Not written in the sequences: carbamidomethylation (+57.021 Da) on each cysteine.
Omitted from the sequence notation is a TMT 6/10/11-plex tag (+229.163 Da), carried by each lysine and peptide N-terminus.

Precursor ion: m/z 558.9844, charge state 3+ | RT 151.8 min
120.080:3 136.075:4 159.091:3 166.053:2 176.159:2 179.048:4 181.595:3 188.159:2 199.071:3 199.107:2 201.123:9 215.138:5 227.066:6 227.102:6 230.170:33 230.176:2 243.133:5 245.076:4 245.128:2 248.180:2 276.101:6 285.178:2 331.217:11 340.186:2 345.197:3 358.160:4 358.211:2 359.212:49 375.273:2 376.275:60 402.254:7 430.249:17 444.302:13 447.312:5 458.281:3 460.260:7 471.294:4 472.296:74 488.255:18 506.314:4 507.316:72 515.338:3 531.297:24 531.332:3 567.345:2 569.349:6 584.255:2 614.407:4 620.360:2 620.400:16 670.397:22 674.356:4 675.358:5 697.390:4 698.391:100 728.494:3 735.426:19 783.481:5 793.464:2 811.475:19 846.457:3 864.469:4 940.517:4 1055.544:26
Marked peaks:
y1: 376.275
y2: 507.316
y3: 620.400
y4: 735.426
y5: 864.469
b1: 359.212
b2: 472.296
b3: 569.349
b4: 698.391
b5: 811.475
b6: 940.517
b7: 1055.544
y5-18: 846.457
b5-18: 793.464
a1: 331.217
a2: 444.302
a4: 670.397
a5: 783.481
internal PE-28: 199.107
internal EL-28: 215.138
internal ED-18: 227.066
internal PE: 227.102
internal EL: 243.133
internal ED: 245.076
internal LPE: 340.186
internal LED: 358.160
internal PELED: 584.255
whole tag: 230.170
Candidate peptides:
  ELPELEDLMK	very strong
Mods: only the fixed ones
Chemical formula: C69[13C]8H129N13[15N]2O23S
Explained intensity: 77%
Bond coverage: 9 of 9
Neutral mass: 1673.931 Da
Order not fixed by the main ion series: none

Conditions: The sample comes from Sus scrofa domesticus. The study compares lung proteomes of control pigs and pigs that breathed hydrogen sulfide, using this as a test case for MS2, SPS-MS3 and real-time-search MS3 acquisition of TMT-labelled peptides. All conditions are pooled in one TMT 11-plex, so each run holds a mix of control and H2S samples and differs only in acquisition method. Experimental condition: material: lung tissue; tmt mix: control and hydrogen sulfide inhalation lung samples; fraction: fraction 4. The enzyme used for digestion was trypsin. Mass spectrometer: Orbitrap Fusion Lumos. Fragmentation method: HCD.